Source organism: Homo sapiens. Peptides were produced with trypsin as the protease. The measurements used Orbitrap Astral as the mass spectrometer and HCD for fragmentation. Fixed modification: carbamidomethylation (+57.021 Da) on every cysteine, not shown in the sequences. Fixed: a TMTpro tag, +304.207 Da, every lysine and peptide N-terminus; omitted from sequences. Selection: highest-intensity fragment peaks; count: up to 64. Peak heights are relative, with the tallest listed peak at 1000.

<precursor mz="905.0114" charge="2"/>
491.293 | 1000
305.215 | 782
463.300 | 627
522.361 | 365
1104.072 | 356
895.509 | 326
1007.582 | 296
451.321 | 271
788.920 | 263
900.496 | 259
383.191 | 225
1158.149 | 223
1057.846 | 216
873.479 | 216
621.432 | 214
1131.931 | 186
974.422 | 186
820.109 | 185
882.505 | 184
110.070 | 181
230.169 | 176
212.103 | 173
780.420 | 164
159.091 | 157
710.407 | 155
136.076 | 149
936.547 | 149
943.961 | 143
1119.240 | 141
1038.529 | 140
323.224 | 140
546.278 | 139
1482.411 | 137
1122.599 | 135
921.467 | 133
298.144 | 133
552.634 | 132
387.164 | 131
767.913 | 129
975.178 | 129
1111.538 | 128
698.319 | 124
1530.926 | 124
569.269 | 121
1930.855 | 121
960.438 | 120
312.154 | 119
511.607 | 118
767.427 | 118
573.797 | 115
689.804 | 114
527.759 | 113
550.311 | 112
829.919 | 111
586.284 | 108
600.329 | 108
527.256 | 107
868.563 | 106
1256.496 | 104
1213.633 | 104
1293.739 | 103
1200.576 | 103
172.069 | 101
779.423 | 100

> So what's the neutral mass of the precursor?
It comes to 1808.008 Da, via (m/z − 1.00728) × 2.

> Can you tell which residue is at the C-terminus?
Lysine, symbol K.

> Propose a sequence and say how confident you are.
WPVDAWEVAK - 99%

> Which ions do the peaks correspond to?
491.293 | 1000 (b1)
305.215 | 782 (cleaved tag)
463.300 | 627 (a1)
522.361 | 365 (y2)
1104.072 | 356 (?)
895.509 | 326 (?)
1007.582 | 296 (y6)
451.321 | 271 (y1)
788.920 | 263 (?)
900.496 | 259 (?)
383.191 | 225 (int(PVDA))
1158.149 | 223 (?)
1057.846 | 216 (?)
873.479 | 216 (b5)
621.432 | 214 (y3)
1131.931 | 186 (?)
974.422 | 186 (?)
820.109 | 185 (?)
882.505 | 184 (?)
110.070 | 181 (?)
230.169 | 176 (?)
212.103 | 173 (?)
780.420 | 164 (?)
159.091 | 157 (immonium W)
710.407 | 155 (?)
136.076 | 149 (?)
936.547 | 149 (y5)
943.961 | 143 (?)
1119.240 | 141 (?)
1038.529 | 140 (?)
323.224 | 140 (?)
546.278 | 139 (?)
1482.411 | 137 (?)
1122.599 | 135 (y7)
921.467 | 133 (?)
298.144 | 133 (?)
552.634 | 132 (?)
387.164 | 131 (int(AWE))
767.913 | 129 (?)
975.178 | 129 (?)
1111.538 | 128 (?)
698.319 | 124 (int(PVDAWE))
1530.926 | 124 (?)
569.269 | 121 (int(PVDAW))
1930.855 | 121 (?)
960.438 | 120 (?)
312.154 | 119 (int(PVD))
511.607 | 118 (?)
767.427 | 118 (?)
573.797 | 115 (?)
689.804 | 114 (?)
527.759 | 113 (?)
550.311 | 112 (?)
829.919 | 111 (?)
586.284 | 108 (?)
600.329 | 108 (?)
527.256 | 107 (?)
868.563 | 106 (?)
1256.496 | 104 (?)
1213.633 | 104 (?)
1293.739 | 103 (?)
1200.576 | 103 (?)
172.069 | 101 (?)
779.423 | 100 (?)

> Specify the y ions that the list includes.
y1, y2, y3, y5, y6 and y7.

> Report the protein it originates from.
Uncharacterized protein CXorf38 (CXorf38, Q8TB03), residues 108 to 117.

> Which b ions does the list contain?
b1 and b5.